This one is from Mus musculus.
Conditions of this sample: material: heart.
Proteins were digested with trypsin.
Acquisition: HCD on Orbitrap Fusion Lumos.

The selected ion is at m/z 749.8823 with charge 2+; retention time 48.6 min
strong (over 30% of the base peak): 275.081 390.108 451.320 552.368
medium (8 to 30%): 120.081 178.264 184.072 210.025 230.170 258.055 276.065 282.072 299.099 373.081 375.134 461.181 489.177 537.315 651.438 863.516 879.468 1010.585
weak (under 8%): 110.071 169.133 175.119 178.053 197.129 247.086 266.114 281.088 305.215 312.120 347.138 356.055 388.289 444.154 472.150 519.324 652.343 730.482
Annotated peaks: 120.081 = imm. F, 169.133 = internal-PV-CO, 197.129 = internal-PV, 247.086 = a2, 258.055 = b2-NH3, 275.081 = b2, 276.065 = internal-C[+57.0215]D, 305.215 = tag ion, 373.081 = b3-NH3, 375.134 = internal-C[+57.0215]DV, 390.108 = b3, 451.320 = y1, 461.181 = a4, 472.150 = b4-NH3, 489.177 = b4, 552.368 = y2, 651.438 = y3, 730.482 = y4-H2O, 863.516 = y5, 1010.585 = y6
Putative peptide: NC[+57.0215]DVFDPVTK[+304.2071] [confident, 99%]
Formula: C59[13C]7H104N14[15N]2O21S; Error: +2.8 ppm; Matched intensity: 77%; Bonds covered: 7 of 9; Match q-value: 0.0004; Taxon: Mus musculus; Residues the ladder does not order: N1-C2, D6-P7